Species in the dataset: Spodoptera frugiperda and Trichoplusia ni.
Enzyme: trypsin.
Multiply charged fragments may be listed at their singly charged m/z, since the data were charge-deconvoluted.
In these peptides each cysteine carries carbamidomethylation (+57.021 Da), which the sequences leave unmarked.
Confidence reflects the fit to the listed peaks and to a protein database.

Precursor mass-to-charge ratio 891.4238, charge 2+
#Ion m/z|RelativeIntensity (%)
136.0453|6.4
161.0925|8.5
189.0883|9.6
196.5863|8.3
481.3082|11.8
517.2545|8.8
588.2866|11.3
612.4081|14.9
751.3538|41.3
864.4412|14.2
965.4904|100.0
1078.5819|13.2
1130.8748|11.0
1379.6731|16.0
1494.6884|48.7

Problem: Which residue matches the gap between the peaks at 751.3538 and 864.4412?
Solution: Gap 113.0874: leucine or isoleucine (L/I), residue mass 113.0841.

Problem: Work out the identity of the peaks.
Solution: 517.2545: y5, 588.2866: y6, 751.3538: y7, 864.4412: y8, 965.4904: y9, 1078.5819: y10, 1379.6731: y13, 1494.6884: y14, 189.0883: b2, 161.0925: a2

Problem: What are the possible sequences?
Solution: TSVDGDEITIYAGGMPR
Assignment confidence: near certain, 99%
Could also be: none in contention

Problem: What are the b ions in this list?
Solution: b2.